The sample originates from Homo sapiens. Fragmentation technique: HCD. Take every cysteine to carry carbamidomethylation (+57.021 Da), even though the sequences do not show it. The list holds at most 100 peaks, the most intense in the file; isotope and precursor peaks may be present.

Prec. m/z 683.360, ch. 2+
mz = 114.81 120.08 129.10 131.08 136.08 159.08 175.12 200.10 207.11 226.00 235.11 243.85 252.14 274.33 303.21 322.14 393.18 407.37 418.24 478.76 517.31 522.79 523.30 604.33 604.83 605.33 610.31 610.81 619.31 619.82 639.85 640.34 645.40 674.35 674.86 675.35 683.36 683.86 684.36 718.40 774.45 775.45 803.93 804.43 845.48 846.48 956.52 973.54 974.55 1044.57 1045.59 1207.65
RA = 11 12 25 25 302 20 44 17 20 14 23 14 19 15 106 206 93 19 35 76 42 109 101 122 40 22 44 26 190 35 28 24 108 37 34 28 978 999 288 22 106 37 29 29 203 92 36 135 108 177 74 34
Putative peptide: SAYAQAEKVDRK
Match probability: 99%
Runners-up: none in contention
Intensity explained: 90%; From protein: Tetratricopeptide repeat protein 5 (TTC5, Q8N0Z6); Protein's organism: Homo sapiens; Precursor neutral mass: 1364.705 Da; Order not shown by the fragments: none
Explained peaks:
129.10  y1-H2O
131.08  a2
136.08  imm Y
159.08  b2
200.10  int AQ
207.11  int AY-CO
235.11  int AY
303.21  y2
322.14  b3
393.18  b4
418.24  y3
478.76  y8-NH3++
517.31  y4
522.79  y9++
523.30  y9++ 13C
604.33  y10++
604.83  y10++ 13C
605.33  y10++ 13C2
610.31  b11++
610.81  b11++ 13C
639.85  y11++
645.40  y5
674.35  precursor-H2O++
674.86  precursor-H2O++ 13C
675.35  precursor-H2O++ 13C2
683.36  precursor++
683.86  precursor++ 13C
684.36  precursor++ 13C2
774.45  y6
775.45  y6 13C
845.48  y7
846.48  y7 13C
956.52  y8-NH3
973.54  y8
974.55  y8 13C
1044.57  y9
1207.65  y10